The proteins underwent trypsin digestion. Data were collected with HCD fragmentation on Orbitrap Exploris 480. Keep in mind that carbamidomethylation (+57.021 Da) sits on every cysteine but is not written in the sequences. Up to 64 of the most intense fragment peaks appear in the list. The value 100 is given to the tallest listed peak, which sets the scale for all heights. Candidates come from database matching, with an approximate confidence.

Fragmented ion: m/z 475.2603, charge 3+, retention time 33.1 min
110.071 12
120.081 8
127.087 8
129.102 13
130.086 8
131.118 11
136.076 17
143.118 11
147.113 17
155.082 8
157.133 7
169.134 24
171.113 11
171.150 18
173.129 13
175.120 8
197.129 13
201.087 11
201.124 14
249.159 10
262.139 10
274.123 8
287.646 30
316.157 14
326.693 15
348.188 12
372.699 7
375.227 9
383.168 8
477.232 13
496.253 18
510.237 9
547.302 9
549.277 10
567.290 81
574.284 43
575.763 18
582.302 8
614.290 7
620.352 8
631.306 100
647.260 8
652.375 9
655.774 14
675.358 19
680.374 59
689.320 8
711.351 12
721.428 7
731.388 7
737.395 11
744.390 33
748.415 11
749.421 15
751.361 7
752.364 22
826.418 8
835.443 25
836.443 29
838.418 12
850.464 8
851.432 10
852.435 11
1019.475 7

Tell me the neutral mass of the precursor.
1422.759 Da, the result of (m/z minus 1.00728) times 3.

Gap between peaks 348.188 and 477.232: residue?
The observed gap, 129.044, agrees with the residue mass of glutamate (E), 129.043.

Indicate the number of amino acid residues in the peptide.
Its length is 14 residues.

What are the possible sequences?
STHGLAILGPENSK
Assignment confidence: 90%

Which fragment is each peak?
110.071  imm H
127.087  int GP-CO
129.102  y1-H2O+
130.086  y1-NH3+
143.118  int GL-CO
147.113  y1+
155.082  int GP
171.113  int GL
287.646  y5++
316.157  y6++
348.188  y3+
372.699  y7++
383.168  b4+
477.232  y4+
496.253  b5+
549.277  b6-H2O+
567.290  b6+
574.284  y5+
631.306  y6+
652.375  a7+
680.374  b7+
744.390  y7+